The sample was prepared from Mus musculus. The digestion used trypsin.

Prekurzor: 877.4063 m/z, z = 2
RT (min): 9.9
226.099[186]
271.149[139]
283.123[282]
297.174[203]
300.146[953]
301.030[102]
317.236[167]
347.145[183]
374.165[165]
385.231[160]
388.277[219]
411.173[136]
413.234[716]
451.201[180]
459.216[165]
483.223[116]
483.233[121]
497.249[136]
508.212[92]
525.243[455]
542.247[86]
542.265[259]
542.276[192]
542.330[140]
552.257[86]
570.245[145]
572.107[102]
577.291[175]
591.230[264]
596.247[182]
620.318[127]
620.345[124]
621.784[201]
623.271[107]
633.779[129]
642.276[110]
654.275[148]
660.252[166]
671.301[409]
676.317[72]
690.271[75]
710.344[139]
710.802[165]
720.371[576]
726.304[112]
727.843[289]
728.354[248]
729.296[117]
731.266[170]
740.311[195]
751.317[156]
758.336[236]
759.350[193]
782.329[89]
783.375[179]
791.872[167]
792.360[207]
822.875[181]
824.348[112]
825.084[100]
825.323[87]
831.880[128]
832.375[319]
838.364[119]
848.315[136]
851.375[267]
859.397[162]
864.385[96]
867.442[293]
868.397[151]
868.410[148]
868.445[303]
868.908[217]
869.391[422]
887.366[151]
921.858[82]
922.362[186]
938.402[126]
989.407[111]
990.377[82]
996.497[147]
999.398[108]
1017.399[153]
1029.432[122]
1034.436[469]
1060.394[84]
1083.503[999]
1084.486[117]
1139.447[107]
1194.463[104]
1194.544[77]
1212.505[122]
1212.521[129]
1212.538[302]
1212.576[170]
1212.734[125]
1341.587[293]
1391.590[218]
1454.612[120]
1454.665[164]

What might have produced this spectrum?
[+57.0215]-NQLEESEFTC[+57.0215]AAAVK, 90%

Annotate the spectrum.
1083.503: y10
720.371: y7
1034.436: b8
671.301: b5
868.445: y8 isotope
1212.538: y11
867.442: y8
1341.587: y12
727.843: y13^2
542.265: b4
758.336: b6
868.908: prec-NH3^2
740.311: b6-H2O
783.375: y14-NH3^2
791.872: y14^2
1454.665: y13
1017.399: b8-NH3
868.397: prec-H2O^2
887.366: b7
654.275: b5-NH3
996.497: y9
1194.544: y11-H2O

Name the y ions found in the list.
y7, y8, y9, y10, y11, y12, y13 and y14.

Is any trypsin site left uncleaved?
It has none.